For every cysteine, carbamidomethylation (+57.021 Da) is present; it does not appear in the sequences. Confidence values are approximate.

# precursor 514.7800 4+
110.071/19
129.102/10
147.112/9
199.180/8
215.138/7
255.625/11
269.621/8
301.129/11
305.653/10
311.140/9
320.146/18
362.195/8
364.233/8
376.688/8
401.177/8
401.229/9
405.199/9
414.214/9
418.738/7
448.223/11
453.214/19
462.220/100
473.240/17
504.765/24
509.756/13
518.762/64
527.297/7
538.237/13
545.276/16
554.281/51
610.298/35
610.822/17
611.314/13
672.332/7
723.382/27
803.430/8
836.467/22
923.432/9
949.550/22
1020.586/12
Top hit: REDHTLGNIALLIHYYK [99%]
Modified residues: none | Calculated mass: 2055.0902 Da | Precursor mass error: +0.4 ppm | Intensity explained: 87% | Bonds covered: 13 of 16 | Precursor neutral mass: 2055.091 Da | Residues whose order the peaks leave open: R1-D3
Fragment assignments: 110.071 immonium H; 129.102 y1-H2O; 147.112 y1; 215.138 int(TL); 269.621 b4^2; 301.129 int(HY); 305.653 y4^2; 311.140 b5-H2O^2; 320.146 b5^2; 362.195 y5^2; 364.233 int(LIH); 376.688 b6^2; 401.177 b3; 405.199 b7^2; 414.214 int(IHY); 418.738 y6^2; 453.214 b8-H2O^2; 462.220 b8^2; 473.240 y3; 509.756 b9-H2O^2; 518.762 b9^2; 527.297 int(LIHY); 538.237 b4; 545.276 b10-H2O^2; 554.281 b10^2; 610.298 y4; 610.822 b11^2; 723.382 y5; 836.467 y6; 923.432 b8; 949.550 y7; 1020.586 y8

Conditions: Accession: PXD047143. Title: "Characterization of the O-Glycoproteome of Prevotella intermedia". Sample organism: Prevotella intermedia ATCC 25611 = DSM 20706. Digestion was done with trypsin. Spectra from Orbitrap Fusion Lumos, fragmentation method HCD.